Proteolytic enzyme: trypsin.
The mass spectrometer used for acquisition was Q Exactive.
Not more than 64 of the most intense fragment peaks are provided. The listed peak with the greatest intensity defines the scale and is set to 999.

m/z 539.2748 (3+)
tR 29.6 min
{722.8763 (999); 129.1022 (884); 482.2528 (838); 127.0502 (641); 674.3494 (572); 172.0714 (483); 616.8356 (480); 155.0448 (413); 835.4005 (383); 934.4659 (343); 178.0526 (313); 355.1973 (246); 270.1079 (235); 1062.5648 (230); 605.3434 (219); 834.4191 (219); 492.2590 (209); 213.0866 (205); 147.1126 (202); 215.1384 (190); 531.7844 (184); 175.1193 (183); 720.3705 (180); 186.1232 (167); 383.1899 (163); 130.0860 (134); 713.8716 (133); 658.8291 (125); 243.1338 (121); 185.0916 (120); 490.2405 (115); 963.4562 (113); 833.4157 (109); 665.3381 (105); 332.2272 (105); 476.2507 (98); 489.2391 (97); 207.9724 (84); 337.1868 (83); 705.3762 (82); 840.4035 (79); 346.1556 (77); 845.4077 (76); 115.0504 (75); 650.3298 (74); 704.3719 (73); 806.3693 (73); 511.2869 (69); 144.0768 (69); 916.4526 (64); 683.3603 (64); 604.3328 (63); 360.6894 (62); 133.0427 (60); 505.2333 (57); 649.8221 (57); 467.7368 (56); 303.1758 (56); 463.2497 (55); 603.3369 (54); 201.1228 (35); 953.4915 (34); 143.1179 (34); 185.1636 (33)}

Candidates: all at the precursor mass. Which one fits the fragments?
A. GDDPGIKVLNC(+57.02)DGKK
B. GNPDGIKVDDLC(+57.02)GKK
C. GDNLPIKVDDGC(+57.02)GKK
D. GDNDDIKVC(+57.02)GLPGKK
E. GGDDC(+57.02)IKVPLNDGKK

Answer: B
In terms of matched b and y ions, the counts are 3 for A, 16 for B, 3 for C, 2 for D and 3 for E.

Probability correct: 99%
Assignments: 129.1022 y1-H2O, 130.0860 y1-NH3, 133.0427 immonium C(cam), 144.0768 a2, 147.1126 y1, 155.0448 b2-NH3, 172.0714 b2, 185.0916 int. PD-CO, 186.1232 int. GK, 213.0866 int. PD, 270.1079 int. PDG, 303.1758 y5²⁺, 332.2272 y3, 346.1556 int. C(+57.02)GK, 360.6894 y6²⁺, 383.1899 int. PDGI, 467.7368 y8²⁺, 482.2528 y13³⁺, 492.2590 y4, 511.2869 int. PDGIK, 531.7844 y9²⁺, 605.3434 y5, 616.8356 y11²⁺, 674.3494 y12²⁺, 713.8716 y13-H2O²⁺, 720.3705 y6, 722.8763 y13²⁺, 835.4005 y7, 916.4526 y8-H2O, 934.4659 y8, 1062.5648 y9